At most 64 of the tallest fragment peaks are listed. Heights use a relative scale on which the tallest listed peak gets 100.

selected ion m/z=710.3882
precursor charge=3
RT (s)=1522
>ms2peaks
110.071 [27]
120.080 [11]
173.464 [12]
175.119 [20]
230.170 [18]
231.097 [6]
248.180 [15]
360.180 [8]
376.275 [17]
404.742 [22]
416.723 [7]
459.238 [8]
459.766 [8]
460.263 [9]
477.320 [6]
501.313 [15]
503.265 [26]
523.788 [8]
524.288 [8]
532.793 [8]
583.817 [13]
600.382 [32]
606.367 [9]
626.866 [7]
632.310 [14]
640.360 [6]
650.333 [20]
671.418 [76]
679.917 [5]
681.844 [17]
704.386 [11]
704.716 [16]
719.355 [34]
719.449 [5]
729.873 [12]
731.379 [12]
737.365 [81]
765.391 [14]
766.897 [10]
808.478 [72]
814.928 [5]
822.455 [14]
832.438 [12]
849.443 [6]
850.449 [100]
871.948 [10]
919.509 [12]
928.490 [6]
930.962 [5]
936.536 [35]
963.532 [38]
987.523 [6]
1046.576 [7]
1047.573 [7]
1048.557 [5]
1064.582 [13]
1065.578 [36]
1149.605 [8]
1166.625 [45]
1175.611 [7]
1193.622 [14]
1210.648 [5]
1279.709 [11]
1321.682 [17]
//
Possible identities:
#1 [+229.1629]-SADFSLLTEQHAVNIVR (0.99)
Error: -2.4 ppm
Matched intensity: 83%
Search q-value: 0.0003
Protein: arginine--tRNA ligase (CTHT_0039930, G0S8Q1)
Position in protein: 545-561
Taxon: Chaetomium thermophilum
Precursor neutral mass: 2128.143 Da
Fragment ions:
175.12  y1
501.31  y4
600.38  y5
671.42  y6
808.48  y7
404.74  y7²⁺
936.54  y8
1065.58  y9
1166.63  y10
583.82  y10²⁺
1279.71  y11
640.36  y11²⁺
503.27  b3
650.33  b4
737.37  b5
850.45  b6
963.53  b7
1064.58  b8
1193.62  b9
1321.68  b10
729.87  b11²⁺
765.39  b12²⁺
814.93  b13²⁺
871.95  b14²⁺
928.49  b15²⁺
919.51  y8-NH3
460.26  y8-NH3²⁺
1047.57  y9-H2O
1048.56  y9-NH3
524.29  y9-H2O²⁺
1149.61  y10-NH3
719.36  b5-H2O
832.44  b6-H2O
1046.58  b8-H2O
1175.61  b9-H2O
822.46  a6
704.39  parent-H2O³⁺
704.72  parent-NH3³⁺
231.10  internal TE
110.07  immonium H
120.08  immonium F
230.17  whole tag

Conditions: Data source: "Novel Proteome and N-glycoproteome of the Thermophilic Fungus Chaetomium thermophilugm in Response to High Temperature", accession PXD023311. The sample was taken from Thermochaetoides thermophila. Experimental condition: strain: CGMCC 3.17990; material: mycelium; medium: CCM medium; time: 3 days growth; temperature: 30, 50 and 55 °C mixed in one TMT set; fraction: 8. Cleaved with trypsin. Note that the data were acquired on Q Exactive Plus with HCD fragmentation.